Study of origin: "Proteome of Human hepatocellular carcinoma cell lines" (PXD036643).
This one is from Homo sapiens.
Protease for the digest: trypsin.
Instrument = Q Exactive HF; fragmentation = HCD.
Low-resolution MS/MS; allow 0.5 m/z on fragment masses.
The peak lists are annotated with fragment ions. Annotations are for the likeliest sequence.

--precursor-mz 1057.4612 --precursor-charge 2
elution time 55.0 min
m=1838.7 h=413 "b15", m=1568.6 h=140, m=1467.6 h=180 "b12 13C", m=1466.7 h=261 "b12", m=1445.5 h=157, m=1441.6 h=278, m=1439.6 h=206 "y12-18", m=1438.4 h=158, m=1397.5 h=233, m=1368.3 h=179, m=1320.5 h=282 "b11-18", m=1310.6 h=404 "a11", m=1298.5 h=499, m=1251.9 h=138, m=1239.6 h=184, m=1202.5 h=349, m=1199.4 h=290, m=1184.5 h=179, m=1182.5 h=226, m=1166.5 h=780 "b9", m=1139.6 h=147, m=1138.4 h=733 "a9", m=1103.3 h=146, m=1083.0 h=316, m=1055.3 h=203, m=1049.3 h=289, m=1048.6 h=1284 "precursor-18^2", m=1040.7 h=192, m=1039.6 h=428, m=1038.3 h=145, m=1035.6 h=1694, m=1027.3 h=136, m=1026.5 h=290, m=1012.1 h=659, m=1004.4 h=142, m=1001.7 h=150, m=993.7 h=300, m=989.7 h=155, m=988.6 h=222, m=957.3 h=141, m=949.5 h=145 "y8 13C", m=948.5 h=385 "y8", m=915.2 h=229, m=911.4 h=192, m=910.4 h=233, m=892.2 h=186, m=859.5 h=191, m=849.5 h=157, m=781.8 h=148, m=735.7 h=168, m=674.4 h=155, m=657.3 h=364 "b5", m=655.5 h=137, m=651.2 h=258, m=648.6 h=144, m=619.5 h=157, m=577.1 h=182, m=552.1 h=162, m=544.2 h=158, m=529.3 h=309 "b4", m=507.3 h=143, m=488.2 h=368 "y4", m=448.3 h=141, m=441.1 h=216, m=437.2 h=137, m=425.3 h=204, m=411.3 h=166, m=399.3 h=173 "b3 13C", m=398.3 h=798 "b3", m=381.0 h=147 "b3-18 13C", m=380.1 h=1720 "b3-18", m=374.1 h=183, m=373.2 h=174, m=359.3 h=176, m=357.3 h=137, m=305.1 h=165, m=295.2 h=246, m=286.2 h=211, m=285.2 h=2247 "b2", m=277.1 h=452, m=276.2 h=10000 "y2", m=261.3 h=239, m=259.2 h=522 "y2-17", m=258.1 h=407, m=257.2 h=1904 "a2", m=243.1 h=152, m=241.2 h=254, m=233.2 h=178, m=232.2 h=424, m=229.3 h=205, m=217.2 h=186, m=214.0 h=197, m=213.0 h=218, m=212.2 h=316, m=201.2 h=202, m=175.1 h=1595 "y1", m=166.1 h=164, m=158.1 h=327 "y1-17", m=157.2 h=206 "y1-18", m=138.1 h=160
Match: HFIMQVVC[Carbamidomethyl]EATQC[Carbamidomethyl]PDTR with a sodium ion in place of a proton (+21.982 Da); the site is not settled (90%)
Protein: Importin subunit beta-1 (KPNB1, Q14974)
Observed mass: 2112.908 Da